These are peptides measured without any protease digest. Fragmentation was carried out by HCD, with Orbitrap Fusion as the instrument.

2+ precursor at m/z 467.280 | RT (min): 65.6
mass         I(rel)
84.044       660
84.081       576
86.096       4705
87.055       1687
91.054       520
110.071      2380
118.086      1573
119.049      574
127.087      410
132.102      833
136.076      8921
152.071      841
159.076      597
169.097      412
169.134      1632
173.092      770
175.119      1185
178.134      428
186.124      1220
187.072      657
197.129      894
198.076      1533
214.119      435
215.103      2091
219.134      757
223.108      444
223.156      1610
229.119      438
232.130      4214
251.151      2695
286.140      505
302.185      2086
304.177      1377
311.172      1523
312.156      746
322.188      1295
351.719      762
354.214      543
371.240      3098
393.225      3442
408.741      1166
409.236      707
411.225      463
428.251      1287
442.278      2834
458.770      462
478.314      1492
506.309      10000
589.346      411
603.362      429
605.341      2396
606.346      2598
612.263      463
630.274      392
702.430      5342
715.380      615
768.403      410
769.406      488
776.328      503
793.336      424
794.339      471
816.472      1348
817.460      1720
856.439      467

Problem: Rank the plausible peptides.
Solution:
1. HLAALPVNV, probability 99%

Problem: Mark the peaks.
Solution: 118.086 [y1], 232.130 [y2], 428.251 [y4], 251.151 [b2], 322.188 [b3], 393.225 [b4], 506.309 [b5], 603.362 [b6], 302.185 [b6++], 702.430 [b7], 351.719 [b7++], 816.472 [b8], 408.741 [b8++], 214.119 [y2-H2O], 215.103 [y2-NH3], 411.225 [y4-NH3], 304.177 [b3-H2O], 223.156 [a2], 478.314 [a5], 458.770 [prec-NH3++], 169.134 [internal-PV-CO], 197.129 [internal-PV], 311.172 [internal-PVN], 86.096 [immonium L/I], 87.055 [immonium N], 110.071 [immonium H]

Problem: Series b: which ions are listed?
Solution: b2, b3, b4, b5, b6, b7 and b8.